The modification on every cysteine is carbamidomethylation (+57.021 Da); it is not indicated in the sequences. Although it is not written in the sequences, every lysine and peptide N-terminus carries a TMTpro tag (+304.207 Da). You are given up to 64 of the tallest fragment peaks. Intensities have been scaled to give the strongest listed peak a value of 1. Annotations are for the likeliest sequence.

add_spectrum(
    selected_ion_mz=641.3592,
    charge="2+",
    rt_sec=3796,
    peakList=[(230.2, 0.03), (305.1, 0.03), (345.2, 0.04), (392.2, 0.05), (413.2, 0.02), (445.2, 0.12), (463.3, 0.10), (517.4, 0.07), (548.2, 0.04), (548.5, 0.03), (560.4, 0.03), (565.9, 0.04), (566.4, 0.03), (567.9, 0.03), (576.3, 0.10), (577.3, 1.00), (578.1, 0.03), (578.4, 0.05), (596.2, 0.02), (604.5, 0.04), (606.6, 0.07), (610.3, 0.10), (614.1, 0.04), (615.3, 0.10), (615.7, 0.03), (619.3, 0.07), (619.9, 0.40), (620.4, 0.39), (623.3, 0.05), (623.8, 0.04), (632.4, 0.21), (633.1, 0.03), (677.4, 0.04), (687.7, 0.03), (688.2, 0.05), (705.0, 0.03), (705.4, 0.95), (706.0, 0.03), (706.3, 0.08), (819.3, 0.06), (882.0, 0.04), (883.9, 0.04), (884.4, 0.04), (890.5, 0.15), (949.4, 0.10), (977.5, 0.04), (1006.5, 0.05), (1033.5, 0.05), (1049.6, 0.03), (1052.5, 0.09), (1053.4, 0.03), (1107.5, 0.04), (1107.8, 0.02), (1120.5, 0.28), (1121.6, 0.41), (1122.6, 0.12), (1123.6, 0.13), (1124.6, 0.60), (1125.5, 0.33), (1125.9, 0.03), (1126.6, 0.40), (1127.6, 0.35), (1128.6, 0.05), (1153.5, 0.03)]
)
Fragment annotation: 577.3 y5; 706.3 y6 +E; 819.3 y7 +L; 890.5 y8 +A; 392.2 b1 +S; 463.3 b2 +A; 576.3 b3 +L; 705.4 b4 +E; 949.4 b6 +PF; 1006.5 b7 +G; 1107.5 b8 +T; 445.2 b2-H2O; 677.4 a4; 632.4 p-H2O(2+)
Call: SALEPFGTR - 0.99
PTMs: only the fixed ones
Calculated mass: 1280.7049 Da
Matched intensity: 38%
Backbone bonds with an ion: 7 of 8
Protein: Orotidine 5'-phosphate decarboxylase (pyrF, A0A291Q3V2)
Position in protein: 2-10
Measured neutral mass: 1280.704 Da
Stretches of unproven order: P5-F6

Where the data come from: Sample species: Streptomyces formicae. Sample conditions: material: whole-cell biomass; medium: SFM agar; time: 5 days growth. For digestion, trypsin was used. Data were collected with CID fragmentation on Orbitrap Eclipse. The fragment scans are low resolution (about ±0.5 m/z).